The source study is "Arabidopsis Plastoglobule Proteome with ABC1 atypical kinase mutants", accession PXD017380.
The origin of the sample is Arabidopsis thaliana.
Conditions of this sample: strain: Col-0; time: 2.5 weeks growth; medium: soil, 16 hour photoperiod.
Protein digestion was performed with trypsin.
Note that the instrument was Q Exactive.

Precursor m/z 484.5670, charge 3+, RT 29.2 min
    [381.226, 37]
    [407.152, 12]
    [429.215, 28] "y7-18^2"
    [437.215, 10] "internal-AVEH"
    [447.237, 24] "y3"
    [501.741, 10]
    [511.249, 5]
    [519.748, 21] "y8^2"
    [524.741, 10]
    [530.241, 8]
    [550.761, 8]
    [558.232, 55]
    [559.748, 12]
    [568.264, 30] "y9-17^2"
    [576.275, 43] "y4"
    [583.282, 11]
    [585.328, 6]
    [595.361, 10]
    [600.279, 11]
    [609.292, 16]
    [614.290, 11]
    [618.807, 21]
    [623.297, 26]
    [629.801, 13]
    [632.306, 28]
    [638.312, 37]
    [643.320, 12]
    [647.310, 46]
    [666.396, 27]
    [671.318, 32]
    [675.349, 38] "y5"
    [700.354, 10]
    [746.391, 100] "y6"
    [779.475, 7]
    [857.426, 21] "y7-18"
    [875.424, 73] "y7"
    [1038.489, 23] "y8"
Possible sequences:
1. EAVNYEAVEHYK (0.99)
Modifications: none | Chemical formula: C65H94N16O22 | Bonds covered: 6 of 11 | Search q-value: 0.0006 | Neutral mass: 1450.679 Da | Order not fixed by the main ion series: E1-N4, H10-K12